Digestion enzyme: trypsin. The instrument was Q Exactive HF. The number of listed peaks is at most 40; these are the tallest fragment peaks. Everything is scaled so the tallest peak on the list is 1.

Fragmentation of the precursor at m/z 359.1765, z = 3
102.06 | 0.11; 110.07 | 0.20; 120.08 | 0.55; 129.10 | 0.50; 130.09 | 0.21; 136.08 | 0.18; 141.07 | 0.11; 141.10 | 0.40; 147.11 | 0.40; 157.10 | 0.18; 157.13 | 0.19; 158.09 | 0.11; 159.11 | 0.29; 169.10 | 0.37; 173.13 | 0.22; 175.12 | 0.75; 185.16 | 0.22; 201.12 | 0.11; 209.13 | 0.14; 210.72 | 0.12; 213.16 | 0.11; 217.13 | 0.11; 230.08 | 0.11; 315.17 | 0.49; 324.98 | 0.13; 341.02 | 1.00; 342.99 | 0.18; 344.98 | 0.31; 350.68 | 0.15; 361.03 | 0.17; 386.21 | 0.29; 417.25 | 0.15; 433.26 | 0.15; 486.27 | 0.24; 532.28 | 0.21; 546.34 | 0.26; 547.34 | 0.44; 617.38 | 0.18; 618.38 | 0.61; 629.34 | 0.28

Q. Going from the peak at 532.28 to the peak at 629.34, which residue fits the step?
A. Observed 97.06, residue mass 97.05, matched to proline (P).

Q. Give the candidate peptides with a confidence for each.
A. SPFDPDNKR (99%)

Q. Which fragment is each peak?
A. y1 at 175.12, y3 at 417.25, y3²⁺ at 209.13, y4 at 532.28, y5 at 629.34, y5²⁺ at 315.17, y1-NH3 at 158.09, a2 at 157.10, imm F at 120.08

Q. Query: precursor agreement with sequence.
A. Using the theoretical m/z of 359.1771, one obtains an error of -1.6 ppm.

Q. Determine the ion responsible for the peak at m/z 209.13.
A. What appears at m/z 209.13 is y3²⁺, namely the last 3 residues (NKR), charge 2+.

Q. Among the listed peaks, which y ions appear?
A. y1, y3, y4 and y5.